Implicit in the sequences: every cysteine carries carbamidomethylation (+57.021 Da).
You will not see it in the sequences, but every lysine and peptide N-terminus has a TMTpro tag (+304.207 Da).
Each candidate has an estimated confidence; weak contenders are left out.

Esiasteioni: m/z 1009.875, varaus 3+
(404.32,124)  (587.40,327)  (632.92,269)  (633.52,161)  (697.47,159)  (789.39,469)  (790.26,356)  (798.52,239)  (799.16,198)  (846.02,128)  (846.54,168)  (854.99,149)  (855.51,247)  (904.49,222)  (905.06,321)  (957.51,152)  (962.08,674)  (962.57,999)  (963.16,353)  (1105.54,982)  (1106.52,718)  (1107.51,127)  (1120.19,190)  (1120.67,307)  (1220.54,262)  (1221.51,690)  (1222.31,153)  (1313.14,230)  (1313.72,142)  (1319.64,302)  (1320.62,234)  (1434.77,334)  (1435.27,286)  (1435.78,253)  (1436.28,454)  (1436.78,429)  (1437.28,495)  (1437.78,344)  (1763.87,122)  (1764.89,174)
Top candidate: VVITKDETTIVDGSGDSDQVQGR
ID confidence: very likely, 90%
Intensity explained: 53%; Bond coverage: 10 of 22; Protein match: Chaperonin GroEL (groEL, A0A291QB28); Protein positions: 321-343; Precursor neutral mass: 3026.603 Da; Order not shown by the fragments: V2-D6, G13-G15, S17-D18, Q19-R23
Peak assignments: y_5 (587.40); y_7 (789.39); y_8 (904.49); y_11 (1105.54); y_12 (1220.54); y_13 (1319.64); y_17 (1763.87); y_22^2 (1313.14); b_1 (404.32); b_6^2 (632.92); b_7^2 (697.47); b_9^2 (798.52); b_10^2 (855.51); b_12^2 (962.57); b_16^2 (1120.19); b_18^2 (1221.51); b_10-H2O^2 (846.02); y_11 13C (1106.52); y_13 13C (1320.62)

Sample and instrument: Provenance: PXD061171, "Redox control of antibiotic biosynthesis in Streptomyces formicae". The sample derives from Streptomyces formicae. Experimental condition: material: whole-cell biomass; medium: SFM agar; time: 5 days growth. Proteolysis: trypsin. How were the spectra acquired? On Orbitrap Eclipse, using CID. Fragment masses are of low resolution, good to about 0.5 m/z.